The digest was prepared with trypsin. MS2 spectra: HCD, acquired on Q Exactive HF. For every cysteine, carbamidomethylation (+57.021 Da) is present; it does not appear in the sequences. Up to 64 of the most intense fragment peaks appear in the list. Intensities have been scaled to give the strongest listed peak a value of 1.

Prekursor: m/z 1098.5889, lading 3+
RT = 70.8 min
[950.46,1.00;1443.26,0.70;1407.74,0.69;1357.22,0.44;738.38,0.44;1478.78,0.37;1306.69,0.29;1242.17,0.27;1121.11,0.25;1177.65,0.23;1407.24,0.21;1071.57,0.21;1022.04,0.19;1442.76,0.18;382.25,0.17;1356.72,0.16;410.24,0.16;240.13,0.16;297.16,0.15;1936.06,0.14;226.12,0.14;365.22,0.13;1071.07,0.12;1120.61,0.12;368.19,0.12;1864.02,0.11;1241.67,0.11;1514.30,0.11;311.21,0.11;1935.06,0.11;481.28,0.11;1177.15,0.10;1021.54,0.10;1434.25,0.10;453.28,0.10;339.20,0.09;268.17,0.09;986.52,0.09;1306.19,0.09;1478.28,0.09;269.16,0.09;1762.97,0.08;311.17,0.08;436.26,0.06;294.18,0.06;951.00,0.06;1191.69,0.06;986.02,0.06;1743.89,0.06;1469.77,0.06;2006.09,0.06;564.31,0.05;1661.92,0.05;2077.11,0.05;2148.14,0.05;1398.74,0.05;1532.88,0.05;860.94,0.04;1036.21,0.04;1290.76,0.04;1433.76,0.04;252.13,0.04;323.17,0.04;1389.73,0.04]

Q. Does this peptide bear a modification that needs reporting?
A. None to report.

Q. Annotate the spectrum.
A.
y7: 950.46
y24(2+) M+1: 1407.74
y23(2+) M+1: 1357.22
y5: 738.38
y21(2+) M+1: 1242.17
y19(2+) M+1: 1121.11
y20(2+) M+1: 1177.65
y24(2+): 1407.24
y18(2+) M+1: 1071.57
y17(2+) M+1: 1022.04
y25(2+): 1442.76
a5: 382.25
y23(2+): 1356.72
b5: 410.24
internal-PAA: 240.13
internal-GPAA: 297.16
internal-GPA: 226.12
y18(2+): 1071.07
y19(2+): 1120.61
y21(2+): 1241.67
a4: 311.21
b6: 481.28
y20(2+): 1177.15
y17(2+): 1021.54
y25-17(2+): 1434.25
a6: 453.28
b4: 339.20
b3: 268.17
y16(2+) M+1: 986.52
y22(2+): 1306.19
y26(2+): 1478.28
internal-PAAA: 311.17
y16(2+): 986.02
y14: 1743.89
y26-17(2+): 1469.77
b7-18: 564.31
y24-17(2+): 1398.74
y25-18(2+): 1433.76

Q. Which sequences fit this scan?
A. LGPAAATTEELVVAARPLQVQLDPDWMVFR (99%)

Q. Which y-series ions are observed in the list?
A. y5, y7, y14, y16, y17, y18, y19, y20, y21, y22, y23, y24, y25 and y26.

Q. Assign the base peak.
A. It is y7 at m/z 950.46: the last 7 residues (PDWMVFR), charge 1+.